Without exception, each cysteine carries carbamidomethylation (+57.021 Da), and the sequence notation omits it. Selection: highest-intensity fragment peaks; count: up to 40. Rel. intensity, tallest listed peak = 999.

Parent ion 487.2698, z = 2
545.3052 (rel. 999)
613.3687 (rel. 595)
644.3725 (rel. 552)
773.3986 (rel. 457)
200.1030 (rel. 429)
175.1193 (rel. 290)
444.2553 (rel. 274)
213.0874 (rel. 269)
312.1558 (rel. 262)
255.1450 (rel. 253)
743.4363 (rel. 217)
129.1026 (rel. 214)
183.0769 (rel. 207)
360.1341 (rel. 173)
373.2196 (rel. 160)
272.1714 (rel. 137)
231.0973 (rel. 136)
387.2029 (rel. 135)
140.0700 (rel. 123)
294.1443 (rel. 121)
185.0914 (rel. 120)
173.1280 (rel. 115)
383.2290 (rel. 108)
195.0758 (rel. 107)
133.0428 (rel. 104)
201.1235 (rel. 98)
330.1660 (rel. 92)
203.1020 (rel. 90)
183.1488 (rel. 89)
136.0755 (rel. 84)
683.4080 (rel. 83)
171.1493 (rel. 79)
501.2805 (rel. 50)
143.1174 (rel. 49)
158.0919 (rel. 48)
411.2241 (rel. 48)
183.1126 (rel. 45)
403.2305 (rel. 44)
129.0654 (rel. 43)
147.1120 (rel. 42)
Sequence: ETVVTATPR
Est. probability: 99%
Mods: none
Theoretical neutral mass: 972.5240 Da
Share of listed intensity explained: 54%
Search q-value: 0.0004
Measured neutral mass: 972.525 Da
Order taken from the database: E1-T2
Annotated peaks: 158.0919: y1-NH3, 173.1280: int. TV-CO, 175.1193: y1, 183.1126: int. TV-H2O, 201.1235: int. TV, 203.1020: a2, 213.0874: b2-H2O, 231.0973: b2, 255.1450: y2-NH3, 272.1714: y2, 312.1558: b3-H2O, 330.1660: b3, 373.2196: y3, 411.2241: b4-H2O, 444.2553: y4, 545.3052: y5, 644.3725: y6, 743.4363: y7
Apparently also in the isolation window: AQCPIVER (2+), giving 200.1030: b2, 360.1341: b3, 403.2305: y3, 613.3687: y5, 773.3986: y6

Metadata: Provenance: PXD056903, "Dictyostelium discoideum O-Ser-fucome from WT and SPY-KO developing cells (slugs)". The biological source of the sample is Dictyostelium discoideum. Sample conditions: strain: AX3; genotype: wild type; treatment: immunoprecipitation with anti-O-Ser-fucose antibody; extract: anti-FOS immunoprecipitate. Proteins were digested with trypsin. Acquisition details: instrument Q Exactive Plus, fragmentation HCD.